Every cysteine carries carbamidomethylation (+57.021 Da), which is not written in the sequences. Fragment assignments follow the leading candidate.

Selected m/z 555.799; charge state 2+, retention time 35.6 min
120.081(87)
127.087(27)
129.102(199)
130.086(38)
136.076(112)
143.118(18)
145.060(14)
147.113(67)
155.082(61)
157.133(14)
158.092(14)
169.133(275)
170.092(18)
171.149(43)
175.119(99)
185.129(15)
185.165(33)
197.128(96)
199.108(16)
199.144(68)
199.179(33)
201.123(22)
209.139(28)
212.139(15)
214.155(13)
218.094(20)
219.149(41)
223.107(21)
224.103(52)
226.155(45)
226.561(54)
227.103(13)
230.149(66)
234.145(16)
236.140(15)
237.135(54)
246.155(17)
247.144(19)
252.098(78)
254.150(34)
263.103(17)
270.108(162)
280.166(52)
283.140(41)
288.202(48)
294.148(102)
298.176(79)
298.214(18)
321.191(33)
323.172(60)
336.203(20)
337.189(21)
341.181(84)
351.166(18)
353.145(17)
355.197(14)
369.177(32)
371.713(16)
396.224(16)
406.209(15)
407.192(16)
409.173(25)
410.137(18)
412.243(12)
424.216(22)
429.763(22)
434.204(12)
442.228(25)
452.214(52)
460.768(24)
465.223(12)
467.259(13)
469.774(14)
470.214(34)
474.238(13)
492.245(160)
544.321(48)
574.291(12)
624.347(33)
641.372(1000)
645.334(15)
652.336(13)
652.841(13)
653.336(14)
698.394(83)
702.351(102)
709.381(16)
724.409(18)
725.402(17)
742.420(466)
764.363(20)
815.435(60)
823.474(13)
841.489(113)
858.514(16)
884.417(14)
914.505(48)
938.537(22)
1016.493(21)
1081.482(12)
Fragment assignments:
175.119 → y1
246.155 → y2
544.321 → y5
641.372 → y6
321.191 → y6^2+
742.420 → y7
371.713 → y7^2+
841.489 → y8
938.537 → y9
469.774 → y9^2+
270.108 → b3
369.177 → b4
158.092 → y1-NH3
624.347 → y6-NH3
724.409 → y7-H2O
823.474 → y8-H2O
412.243 → y8-H2O^2+
460.768 → y9-H2O^2+
252.098 → b3-H2O
351.166 → b4-H2O
452.214 → b5-H2O
145.060 → a2
341.181 → a4
127.087 → int(GP-CO)
155.082 → int(GP)
157.133 → int(IA-CO)
169.133 → int(PV-CO)
185.129 → int(IA)
197.128 → int(PV)
199.108 → int(TP)
201.123 → int(VT)
254.150 → int(GPV)
280.166 → int(PVT-H2O)
283.140 → int(PGQ)
298.176 → int(PVT)
355.197 → int(GPVT)
396.224 → int(PGQI)
467.259 → int(PGQIA)
First choice: DGPVTPGQIAR
Probability: 99%
Formula: C47H79N15O16
Calculated monoisotopic mass: 1109.5829 Da
Bond coverage: 7 of 10
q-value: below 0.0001
From protein: Threonine--tRNA ligase (thrS, H9UC13)
Position in protein: 16-26
Taxon: Fervidobacterium pennivorans
Neutral mass: 1109.583 Da
Residues the ladder does not order: D1-G2, G7-I9

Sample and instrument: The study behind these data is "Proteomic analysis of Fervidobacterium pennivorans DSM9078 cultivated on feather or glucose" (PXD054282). Organism(s): Fervidobacterium pennivorans DSM 9078. Conditions of this sample: strain: DSM 9078; genome: CP003260. Proteins were proteolysed with trypsin. The data come from Orbitrap Exploris 480.